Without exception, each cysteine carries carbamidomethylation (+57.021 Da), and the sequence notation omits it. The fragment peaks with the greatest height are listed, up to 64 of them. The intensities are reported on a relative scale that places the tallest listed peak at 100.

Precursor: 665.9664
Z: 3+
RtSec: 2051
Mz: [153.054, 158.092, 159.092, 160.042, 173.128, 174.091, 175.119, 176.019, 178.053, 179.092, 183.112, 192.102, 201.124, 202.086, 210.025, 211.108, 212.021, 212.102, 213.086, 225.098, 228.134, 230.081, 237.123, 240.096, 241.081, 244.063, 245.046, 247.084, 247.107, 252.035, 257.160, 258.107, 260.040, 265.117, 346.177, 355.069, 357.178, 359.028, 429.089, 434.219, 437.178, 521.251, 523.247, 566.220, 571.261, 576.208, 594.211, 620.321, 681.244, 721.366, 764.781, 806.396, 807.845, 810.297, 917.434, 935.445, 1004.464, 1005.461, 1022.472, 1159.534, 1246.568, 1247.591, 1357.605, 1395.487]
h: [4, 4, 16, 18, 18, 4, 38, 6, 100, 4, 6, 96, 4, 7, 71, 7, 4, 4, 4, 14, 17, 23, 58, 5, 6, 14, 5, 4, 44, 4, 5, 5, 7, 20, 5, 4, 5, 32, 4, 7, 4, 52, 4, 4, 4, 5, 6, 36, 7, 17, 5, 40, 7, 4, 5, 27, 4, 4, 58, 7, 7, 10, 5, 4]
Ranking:
- YTVQEESHSEWVSCVR | 0.99
Mods: only the fixed ones
Error: -0.9 ppm
Matched intensity: 51%
Bond coverage: 10 of 15
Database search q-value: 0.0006
Residues the ladder does not order: Y1-T2, V3-E6, C14-V15
Labelled peaks: y1 = 175.119; y3 = 434.219; y4 = 521.251; y5 = 620.321; y6 = 806.396; y7 = 935.445; y8 = 1022.472; y9 = 1159.534; y10 = 1246.568; b2 = 265.117; y1-NH3 = 158.092; y2-NH3 = 257.160; y7-H2O = 917.434; y8-H2O = 1004.464; y8-NH3 = 1005.461; y9-H2O++ = 571.261; y11-H2O = 1357.605; y13-H2O++ = 807.845; b2-H2O = 247.107; b3-H2O = 346.177; a2 = 237.123; int TV-CO = 173.128; int TV-H2O = 183.112; int TV = 201.124; int SH = 225.098; int VQ = 228.134; int QE-H2O = 240.096; int QE = 258.107; int VQE = 357.178; imm(W) = 159.092

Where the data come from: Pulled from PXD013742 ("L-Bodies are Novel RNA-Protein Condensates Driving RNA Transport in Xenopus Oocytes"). The sample derives from Xenopus laevis. The study isolates L-bodies, RNA-protein condensates involved in RNA localization in Xenopus oocytes, and characterizes their proteome. Cross-linked stage II oocyte lysate was separated by size-exclusion chromatography, and void-volume fraction pools were immunoprecipitated with antibodies against an hnRNP protein or Staufen, or with control IgG, for LC-MS/MS. Sample details: material: oocyte lysate, cross-linked, size-exclusion void-volume fractions; time: stage II oocyte. The enzyme used for digestion was trypsin. Instrument used: Q Exactive.